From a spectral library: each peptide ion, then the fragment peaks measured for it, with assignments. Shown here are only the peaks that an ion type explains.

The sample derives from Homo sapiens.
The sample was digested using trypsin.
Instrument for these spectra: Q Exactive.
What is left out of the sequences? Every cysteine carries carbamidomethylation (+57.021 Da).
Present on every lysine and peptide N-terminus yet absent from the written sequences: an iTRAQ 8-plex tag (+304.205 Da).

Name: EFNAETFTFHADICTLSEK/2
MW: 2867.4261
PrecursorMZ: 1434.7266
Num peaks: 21
110.07 601 imm H
305.21 134 tag ion
434.25 999 b1
451.31 762 y1
553.33 122 a2
580.35 115 y2
581.32 272 b2
667.39 517 y3
695.36 641 b3
766.40 360 b4
780.47 101 y4
857.89 117 b12^2+
895.45 467 b5
978.48 128 b6-H2O
996.50 151 b6
1041.56 125 y6
1125.53 99 b7-H2O
1143.56 111 b7
1154.63 128 y7
1226.60 133 b8-H2O
1373.66 134 b9-H2O
Match probability: 90%

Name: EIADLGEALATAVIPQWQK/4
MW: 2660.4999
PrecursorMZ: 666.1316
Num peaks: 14
102.06 498 imm E
159.09 464 imm W
272.16 294 internal-TAV
305.21 310 tag ion
434.25 336 b1
451.32 999 y1
495.79 272 y5^2+
733.40 733 b4
765.46 305 y3
846.48 347 b5
903.50 257 b6
990.56 375 y5
1032.54 314 b7
1103.59 413 b8
Match probability: 99%

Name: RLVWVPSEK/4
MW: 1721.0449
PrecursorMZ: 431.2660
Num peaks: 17
102.06 296 imm E
159.09 999 imm W
231.16 283 b1^2+
287.70 143 b2^2+
305.21 141 tag ion
337.23 504 b3^2+
451.31 819 y1
479.81 471 b5^2+
562.35 143 y2-H2O
580.36 148 y2
645.47 187 a3
667.39 180 y3
673.46 426 b3
831.55 218 a4
859.54 587 b4
930.61 133 a5
958.61 120 b5
Match probability: 99%